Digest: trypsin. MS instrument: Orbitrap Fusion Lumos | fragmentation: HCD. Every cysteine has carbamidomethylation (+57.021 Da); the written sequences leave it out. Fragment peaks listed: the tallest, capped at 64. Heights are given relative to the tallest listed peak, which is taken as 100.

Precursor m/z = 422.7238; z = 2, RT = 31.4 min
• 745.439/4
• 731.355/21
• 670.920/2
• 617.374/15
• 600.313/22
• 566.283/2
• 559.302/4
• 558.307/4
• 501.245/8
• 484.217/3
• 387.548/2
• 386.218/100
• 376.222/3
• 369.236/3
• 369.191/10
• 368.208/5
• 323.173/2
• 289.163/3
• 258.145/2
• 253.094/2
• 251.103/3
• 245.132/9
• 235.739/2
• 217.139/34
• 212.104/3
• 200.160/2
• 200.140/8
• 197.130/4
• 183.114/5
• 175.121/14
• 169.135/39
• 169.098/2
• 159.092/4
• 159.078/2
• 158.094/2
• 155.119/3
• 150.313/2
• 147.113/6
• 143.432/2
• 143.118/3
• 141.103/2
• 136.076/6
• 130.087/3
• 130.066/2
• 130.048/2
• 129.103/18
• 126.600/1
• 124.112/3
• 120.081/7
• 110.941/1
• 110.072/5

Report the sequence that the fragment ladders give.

Given a precursor m/z of 422.7238 and a charge of 2+, the neutral mass equals 843.433 Da.

y series from the C-terminal end, starting value H2O + H+ (19.018):
y1 175.121: +156.103 = R
y2 289.163: +114.042 = N
y3 386.218: +97.055 = P
y4 501.245: +115.027 = D
y5 600.313: +99.068 = V
y6 731.355: +131.042 = M
The gap from the last y ion to the whole peptide (MH+) is 113.09, which corresponds to L/I

This spectrum was matched to IMVDPNR, which has a computed mass of 843.427 Da. Telling L from I takes more than these masses.

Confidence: 99%
Peak annotations: 175.121 (y1), 289.163 (y2), 386.218 (y3), 501.245 (y4), 600.313 (y5), 731.355 (y6), 245.132 (b2), 158.094 (y1-17), 368.208 (y3-18), 369.191 (y3-17), 484.217 (y4-17), 217.139 (a2), 212.104 (internal PN)